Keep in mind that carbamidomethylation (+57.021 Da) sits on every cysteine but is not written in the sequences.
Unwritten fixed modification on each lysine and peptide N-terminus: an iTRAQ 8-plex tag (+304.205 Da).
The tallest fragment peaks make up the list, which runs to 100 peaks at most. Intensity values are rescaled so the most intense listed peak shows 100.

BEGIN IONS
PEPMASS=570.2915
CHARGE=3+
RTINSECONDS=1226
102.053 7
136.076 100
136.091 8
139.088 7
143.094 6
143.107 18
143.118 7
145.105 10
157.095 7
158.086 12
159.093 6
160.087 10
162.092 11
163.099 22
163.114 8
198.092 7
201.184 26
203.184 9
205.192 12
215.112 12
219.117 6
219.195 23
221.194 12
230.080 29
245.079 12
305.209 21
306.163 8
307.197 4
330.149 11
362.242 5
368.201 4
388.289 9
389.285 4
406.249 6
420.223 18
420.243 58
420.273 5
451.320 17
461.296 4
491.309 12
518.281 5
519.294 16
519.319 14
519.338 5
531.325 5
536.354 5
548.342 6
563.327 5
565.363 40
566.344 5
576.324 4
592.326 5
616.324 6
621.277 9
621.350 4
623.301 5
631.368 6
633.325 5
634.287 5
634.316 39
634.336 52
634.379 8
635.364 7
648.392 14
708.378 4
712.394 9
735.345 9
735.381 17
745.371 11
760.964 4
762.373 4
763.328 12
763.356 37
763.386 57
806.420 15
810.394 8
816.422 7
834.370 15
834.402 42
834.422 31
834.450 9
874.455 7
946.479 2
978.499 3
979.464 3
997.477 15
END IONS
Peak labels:
imm. Y	136.08
b1	420.24
b4	763.39
b3	634.34
y2	565.36
b5	834.42
y1	451.32
a4	735.38
b6	997.48
a5	806.42
a2	491.31
b4-H2O	745.37
y3	712.39
y2-NH3	548.34
b3-H2O	616.32
b6-H2O	979.46
y5	946.48
Best match: DVDEAYM(+15.99)NK
Match probability: 0.99
Modifications: oxidation on M7
Molecular formula: C59[13C]14H117N17[15N]2O25S
Calculated mass: 1707.8599 Da
Precursor mass error: -4.2 ppm
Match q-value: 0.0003
Precursor neutral mass: 1707.853 Da

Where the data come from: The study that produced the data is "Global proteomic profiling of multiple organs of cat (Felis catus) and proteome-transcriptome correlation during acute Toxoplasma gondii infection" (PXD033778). The sample was sourced from Felis catus. The sample was digested using trypsin. The spectra were recorded on TripleTOF 5600.